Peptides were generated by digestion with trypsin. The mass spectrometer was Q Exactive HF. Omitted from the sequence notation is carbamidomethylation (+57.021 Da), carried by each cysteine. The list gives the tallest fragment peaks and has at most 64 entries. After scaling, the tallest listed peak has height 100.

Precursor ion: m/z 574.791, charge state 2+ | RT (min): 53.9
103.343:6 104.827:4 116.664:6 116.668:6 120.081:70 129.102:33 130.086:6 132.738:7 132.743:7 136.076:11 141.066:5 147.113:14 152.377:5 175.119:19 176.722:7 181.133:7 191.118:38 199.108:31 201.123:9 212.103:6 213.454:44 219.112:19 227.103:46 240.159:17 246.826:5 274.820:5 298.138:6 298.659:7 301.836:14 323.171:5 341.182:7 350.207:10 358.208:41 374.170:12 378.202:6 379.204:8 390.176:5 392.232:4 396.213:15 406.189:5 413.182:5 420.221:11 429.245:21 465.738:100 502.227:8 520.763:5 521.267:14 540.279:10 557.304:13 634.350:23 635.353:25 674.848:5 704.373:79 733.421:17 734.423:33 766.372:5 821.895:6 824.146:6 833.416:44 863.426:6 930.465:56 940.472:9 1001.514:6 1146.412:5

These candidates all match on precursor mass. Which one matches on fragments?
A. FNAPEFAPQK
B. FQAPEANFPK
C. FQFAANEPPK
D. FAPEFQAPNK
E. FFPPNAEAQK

Answer: D
Match counts for b and y ions: 2 for A, 2 for B, 2 for C, 9 for D and 2 for E.

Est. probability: 99%
Assignments: 465.738: y8^2+, 704.373: y6, 120.081: imm(F), 930.465: y8, 227.103: int(PE), 833.416: y7, 358.208: y3, 191.118: a2, 129.102: y1-18, 199.108: int(PE-28), 429.245: y4, 219.112: b2, 147.113: y1, 557.304: y5, 374.170: int(PEF), 540.279: y5-17, 502.227: int(PEFQ), 341.182: y3-17, 212.103: int(PN), 130.086: y1-17, 298.138: int(APE)